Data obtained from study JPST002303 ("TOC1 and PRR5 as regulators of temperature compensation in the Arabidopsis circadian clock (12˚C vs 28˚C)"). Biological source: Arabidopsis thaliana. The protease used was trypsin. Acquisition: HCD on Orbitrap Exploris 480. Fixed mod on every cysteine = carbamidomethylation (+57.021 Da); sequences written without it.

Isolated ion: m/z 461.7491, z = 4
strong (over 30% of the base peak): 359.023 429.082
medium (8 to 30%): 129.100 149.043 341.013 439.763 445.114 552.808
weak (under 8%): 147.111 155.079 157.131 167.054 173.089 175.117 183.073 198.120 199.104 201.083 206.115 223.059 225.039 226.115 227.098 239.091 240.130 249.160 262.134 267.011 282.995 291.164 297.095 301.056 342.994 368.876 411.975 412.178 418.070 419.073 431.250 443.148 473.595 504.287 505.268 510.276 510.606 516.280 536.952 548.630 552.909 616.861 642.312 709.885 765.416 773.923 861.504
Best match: EAPQGEKPEPVRTHLR
Conf.: 0.99
PTMs: none
Chemical formula: C79H130N26O25
Precursor error: -1.5 ppm
Matched intensity: 19%
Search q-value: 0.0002
Neutral mass: 1842.967 Da
Residues whose order the peaks leave open: E1-A2, G5-E6, P10-L15
Matched peaks:
175.117 y1
439.763 y7 2+
504.287 y8 2+
552.808 y9 2+
368.876 y9 3+
616.861 y10 2+
709.885 y12 2+
473.595 y12 3+
773.923 y13 2+
516.280 y13 3+
548.630 y14 3+
201.083 b2
861.504 y7-NH3
431.250 y7-NH3 2+
765.416 y13-NH3 2+
183.073 b2-H2O
173.089 a2